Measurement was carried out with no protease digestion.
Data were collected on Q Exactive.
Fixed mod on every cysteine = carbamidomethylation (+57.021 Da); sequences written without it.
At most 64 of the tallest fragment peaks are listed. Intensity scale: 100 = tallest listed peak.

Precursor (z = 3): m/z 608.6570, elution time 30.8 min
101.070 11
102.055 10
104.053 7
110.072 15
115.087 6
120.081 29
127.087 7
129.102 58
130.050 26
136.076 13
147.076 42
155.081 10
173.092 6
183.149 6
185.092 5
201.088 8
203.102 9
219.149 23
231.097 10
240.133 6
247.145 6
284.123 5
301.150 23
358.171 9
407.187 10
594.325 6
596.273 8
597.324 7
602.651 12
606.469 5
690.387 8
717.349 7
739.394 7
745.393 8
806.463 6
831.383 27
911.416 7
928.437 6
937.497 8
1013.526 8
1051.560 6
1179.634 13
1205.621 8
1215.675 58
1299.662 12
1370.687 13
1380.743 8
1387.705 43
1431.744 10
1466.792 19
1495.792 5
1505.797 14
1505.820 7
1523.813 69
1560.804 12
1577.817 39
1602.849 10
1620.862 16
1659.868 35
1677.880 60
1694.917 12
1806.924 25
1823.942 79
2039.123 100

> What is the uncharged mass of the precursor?
1822.949 Da, found by subtracting 1.00728 from the m/z and multiplying the difference by 3.

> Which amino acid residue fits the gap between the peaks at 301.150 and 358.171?
The observed gap, 57.021, agrees with the residue mass of glycine (G), 57.021.

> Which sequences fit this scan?
FVKRQFMNKSLSGPGQ
Match confidence: very high, 99%

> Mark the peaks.
101.070: imm Q; 104.053: imm M; 120.081: imm F; 127.087: int. GP-CO; 130.050: y1-NH3; 147.076: y1; 155.081: int. GP; 219.149: a2; 247.145: b2; 284.123: y3-NH3; 301.150: y3; 358.171: y4; 602.651: precursor-H2O+++; 690.387: b11++; 806.463: b6; 937.497: b7; 1051.560: b8; 1179.634: b9; 1466.792: b12; 1505.797: b13-H2O; 1523.813: b13; 1560.804: y14-NH3; 1577.817: y14; 1602.849: b14-H2O; 1620.862: b14; 1659.868: b15-H2O; 1677.880: b15